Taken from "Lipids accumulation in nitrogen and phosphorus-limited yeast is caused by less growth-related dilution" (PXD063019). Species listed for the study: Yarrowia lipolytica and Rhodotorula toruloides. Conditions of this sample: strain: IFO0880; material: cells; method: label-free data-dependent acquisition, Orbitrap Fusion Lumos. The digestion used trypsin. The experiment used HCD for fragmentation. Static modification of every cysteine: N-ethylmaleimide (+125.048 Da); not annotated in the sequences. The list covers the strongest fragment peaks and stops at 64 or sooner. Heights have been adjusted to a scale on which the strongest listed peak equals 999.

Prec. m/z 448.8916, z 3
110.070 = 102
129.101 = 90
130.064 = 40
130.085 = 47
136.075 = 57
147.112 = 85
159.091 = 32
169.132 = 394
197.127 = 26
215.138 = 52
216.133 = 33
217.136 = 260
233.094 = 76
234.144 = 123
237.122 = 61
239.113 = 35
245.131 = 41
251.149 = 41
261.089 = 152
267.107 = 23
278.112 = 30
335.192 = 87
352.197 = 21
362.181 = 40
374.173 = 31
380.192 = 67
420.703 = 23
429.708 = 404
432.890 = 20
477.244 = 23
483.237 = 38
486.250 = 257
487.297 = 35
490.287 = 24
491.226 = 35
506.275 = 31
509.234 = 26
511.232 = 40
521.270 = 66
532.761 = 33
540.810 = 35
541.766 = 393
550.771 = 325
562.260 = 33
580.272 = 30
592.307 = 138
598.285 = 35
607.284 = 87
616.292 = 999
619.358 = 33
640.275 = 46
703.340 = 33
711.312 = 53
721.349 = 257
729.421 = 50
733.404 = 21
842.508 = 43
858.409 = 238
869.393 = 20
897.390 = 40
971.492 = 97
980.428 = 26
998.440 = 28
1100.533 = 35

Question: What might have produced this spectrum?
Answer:
1) LMELHEAWTSK, probability 99%

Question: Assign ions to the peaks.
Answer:
y10++ 616.29
y7++ 429.71
y9-H2O++ 541.77
y9++ 550.77
a2 217.14
y8++ 486.25
y6 721.35
y7 858.41
int(ME) 261.09
y5 592.31
y2 234.14
imm H 110.07
y8 971.49
y1-H2O 129.10
y10-H2O++ 607.28
y3 335.19
y1 147.11
int(ME-CO) 233.09
int(ELH) 380.19
y4 521.27
y1-NH3 130.09
b2 245.13
int(LH) 251.15
int(ELH-H2O) 362.18
int(MELH) 511.23
int(HE-CO) 239.11
y9 1100.53
y6-H2O 703.34
y2-H2O 216.13
imm W 159.09
b3 374.17
int(ELHE) 509.23
int(HE) 267.11
y8-H2O++ 477.24
y7-H2O++ 420.70

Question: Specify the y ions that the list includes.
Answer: y1, y2, y3, y4, y5, y6, y7, y8, y9 and y10.

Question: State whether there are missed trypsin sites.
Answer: Zero missed sites.

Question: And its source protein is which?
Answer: Phosphopantothenate-cysteine ligase (Rt10032_c02g1026, A0A511K9K0, Rhodotorula toruloides), residues 368 to 378; the same sequence is also encoded elsewhere (other genes: 2).